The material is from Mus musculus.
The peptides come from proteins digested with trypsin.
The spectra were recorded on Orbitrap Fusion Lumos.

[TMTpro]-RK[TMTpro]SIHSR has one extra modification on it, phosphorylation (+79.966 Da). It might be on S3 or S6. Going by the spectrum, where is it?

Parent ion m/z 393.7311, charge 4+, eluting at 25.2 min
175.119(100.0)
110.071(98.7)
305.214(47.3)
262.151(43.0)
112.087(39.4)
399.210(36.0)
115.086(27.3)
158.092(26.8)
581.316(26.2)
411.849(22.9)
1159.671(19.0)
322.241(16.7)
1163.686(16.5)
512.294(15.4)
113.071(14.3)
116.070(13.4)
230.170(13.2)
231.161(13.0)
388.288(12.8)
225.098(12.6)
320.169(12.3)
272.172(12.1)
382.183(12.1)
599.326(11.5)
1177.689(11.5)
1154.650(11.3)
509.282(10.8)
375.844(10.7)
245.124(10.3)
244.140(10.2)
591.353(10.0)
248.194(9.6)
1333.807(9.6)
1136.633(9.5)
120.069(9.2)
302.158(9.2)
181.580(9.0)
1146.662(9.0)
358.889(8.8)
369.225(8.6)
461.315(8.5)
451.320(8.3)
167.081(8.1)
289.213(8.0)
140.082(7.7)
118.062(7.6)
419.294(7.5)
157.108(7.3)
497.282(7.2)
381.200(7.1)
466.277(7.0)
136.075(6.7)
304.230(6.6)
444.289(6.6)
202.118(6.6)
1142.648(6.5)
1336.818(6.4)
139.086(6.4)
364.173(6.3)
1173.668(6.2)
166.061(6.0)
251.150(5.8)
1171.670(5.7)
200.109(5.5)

y2 at 262.151, y3 at 399.210 and y4 at 512.294: consistent with S3, not with S6. The site is S3, that is, [TMTpro]-RK[TMTpro]S[Phospho]IHSR.

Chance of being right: 99%
Annotation:
  110.07 imm(H)
  112.09 imm(R-NH3)
  157.11 y1-H2O
  158.09 y1-NH3
  175.12 y1
  200.11 y3^2+
  225.10 int(HS)
  231.16 b1^2+
  244.14 y2-H2O
  245.12 y2-NH3
  251.15 int(IH)
  262.15 y2
  305.21 intact tag
  381.20 y3-H2O
  382.18 y3-NH3
  399.21 y3
  461.32 b1
  512.29 y4
  581.32 y5-H3PO4